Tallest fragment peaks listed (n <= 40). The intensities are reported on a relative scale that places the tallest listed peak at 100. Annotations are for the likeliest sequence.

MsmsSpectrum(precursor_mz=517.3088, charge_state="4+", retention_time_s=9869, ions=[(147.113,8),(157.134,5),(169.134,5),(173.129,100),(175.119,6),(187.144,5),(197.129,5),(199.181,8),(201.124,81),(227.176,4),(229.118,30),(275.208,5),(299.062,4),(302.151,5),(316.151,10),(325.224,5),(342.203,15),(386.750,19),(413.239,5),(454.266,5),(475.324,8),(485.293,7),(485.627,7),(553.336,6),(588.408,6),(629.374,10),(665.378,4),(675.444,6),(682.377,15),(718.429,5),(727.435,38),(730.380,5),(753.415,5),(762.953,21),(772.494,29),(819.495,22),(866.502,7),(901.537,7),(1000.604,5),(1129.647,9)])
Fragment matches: 147.113 y1, 169.134 internal-PV-CO, 173.129 a2, 197.129 internal-PV, 199.181 internal-IL-CO, 201.124 b2, 227.176 internal-IL, 229.118 internal-DI, 275.208 y2, 316.151 b3, 325.224 internal-PVK, 342.203 internal-DIL, 386.750 y7 2+, 413.239 internal-DILA, 454.266 internal-PVKE, 475.324 y4, 485.293 y13 3+, 485.627 y13 3+ isotope, 553.336 internal-PVKEV, 588.408 y5, 629.374 y11 2+, 675.444 y6, 682.377 internal-PVKEVE, 718.429 y13-H2O 2+, 727.435 y13 2+, 762.953 y14 2+, 772.494 y7, 819.495 y15 2+, 901.537 y8, 1000.604 y9, 1129.647 y10
Interpretation: TVDILAPVKEVEPSLSIKK, 99%
Calculated mass: 2065.2035 Da
Error: +1.3 ppm
Bonds covered: 15 of 18
Neutral mass: 2065.206 Da

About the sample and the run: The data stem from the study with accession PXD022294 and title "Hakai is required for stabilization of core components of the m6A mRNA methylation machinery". The analysed material came from Drosophila melanogaster. The sample: strain: S2R+; material: cells; genotype: control knockdown (lacZ dsRNA). Protein digestion was performed with trypsin. Tandem mass spectra were obtained on Q Exactive Plus by means of HCD fragmentation.